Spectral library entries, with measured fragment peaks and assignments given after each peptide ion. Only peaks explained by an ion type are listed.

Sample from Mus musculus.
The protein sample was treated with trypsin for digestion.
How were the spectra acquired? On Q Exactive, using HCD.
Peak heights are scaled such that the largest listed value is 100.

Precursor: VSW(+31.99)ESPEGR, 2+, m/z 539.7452
158.092,6 "y1-NH3"
159.113,26 "a2"
175.119,20 "y1"
187.108,18 "b2"
232.141,31 "y2"
278.112,7 "int. SW(+31.99)-CO"
306.108,20 "int. SW(+31.99)"
320.125,5 "int. W(+31.99)E-CO"
348.117,7 "int. W(+31.99)E"
387.167,15 "b3-H2O"
405.174,6 "b3"
435.150,12 "int. SW(+31.99)E"
458.236,69 "y4"
534.215,11 "b4"
545.268,100 "y5"
656.298,15 "y6-H2O"
674.310,64 "y6"
875.352,22 "y7-NH3"
892.380,47 "y7"
961.403,12 "y8-H2O"
979.412,90 "y8"
Estimated probability: 90%

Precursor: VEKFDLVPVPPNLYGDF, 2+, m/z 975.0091
136.075,9 "Imm-Y"
166.085,4 "y1"
169.133,2 "int. VP-CO"
197.128,4 "int. VP"
201.122,4 "a2"
212.102,3 "int. PN"
281.112,5 "y2"
309.155,7 "int. PPN"
325.186,5 "int. PNL"
336.119,3 "int. YGD"
357.214,3 "b3"
376.190,5 "int. FDL"
391.197,4 "int. KFD"
422.240,9 "int. PPNL"
475.258,3 "int. FDLV"
504.281,5 "b4"
618.360,4 "int. PVPPNL"
619.314,4 "b5"
660.298,3 "int. PNLYGD"
714.388,4 "b6-H2O"
732.396,9 "b6"
803.464,7 "a7"
813.448,3 "b7-H2O"
825.380,6 "y7"
831.459,19 "b7"
922.430,100 "y8"
928.516,10 "b8"
1027.580,21 "b9"
1118.552,8 "y10"
Estimated probability: 99%

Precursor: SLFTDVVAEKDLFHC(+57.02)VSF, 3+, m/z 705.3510
133.043,3 "Imm-C(cam)"
166.086,5 "y1"
173.129,100 "a2"
187.109,3 "int. VS"
201.124,22 "b2"
215.103,5 "int. DV"
217.083,3 "int. TD"
221.128,11 "int. FT-CO"
232.112,6 "int. C(+57.02)V-CO"
249.124,6 "int. FT"
253.119,3 "y2"
260.106,5 "int. C(+57.02)V"
300.154,2 "int. VAE"
314.174,2 "int. DVV"
316.150,9 "int. TDV"
346.141,4 "int. FTD-H2O"
347.141,5 "int. C(+57.02)VS"
364.150,13 "int. FTD"
463.222,8 "int. FTDV"
649.283,7 "y5"
796.352,3 "y6"
875.422,2 "y15-NH3^2"
883.928,3 "y15^2"
957.463,3 "y16^2"
1281.599,3 "y10"
1352.635,7 "y11"
1451.705,3 "y12"
Estimated probability: 99%

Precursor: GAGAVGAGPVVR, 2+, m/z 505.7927
155.081,5 "int. GP"
157.097,2 "int. VG"
175.118,8 "y1"
186.087,21 "b3"
226.120,2 "int. AGP"
228.134,3 "int. GAV"
229.130,17 "a4"
254.149,4 "int. GPV"
257.124,31 "b4"
285.154,3 "int. GAVG"
328.198,12 "y7^2"
356.193,5 "b5"
377.734,2 "y8^2"
453.282,2 "y4-NH3"
470.311,5 "y4"
527.331,18 "y5"
598.370,13 "y6"
655.389,100 "y7"
754.457,39 "y8"
882.519,5 "y10"
Estimated probability: 99%

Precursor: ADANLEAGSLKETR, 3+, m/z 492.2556
159.077,72 "a2"
175.120,32 "y1"
187.072,83 "b2"
276.167,58 "y2"
301.116,12 "int. DAN"
395.726,19 "y7^2"
405.211,32 "y3"
431.243,53 "y8^2"
486.762,33 "y9-H2O^2"
495.764,61 "y9^2"
552.307,37 "y10^2"
600.816,14 "y11-NH3^2"
609.332,16 "y11^2"
644.854,26 "y12^2"
702.356,15 "y13^2"
733.420,14 "y6"
790.446,77 "y7"
861.483,100 "y8"
990.525,69 "y9"
1103.608,13 "y10"
Estimated probability: 99%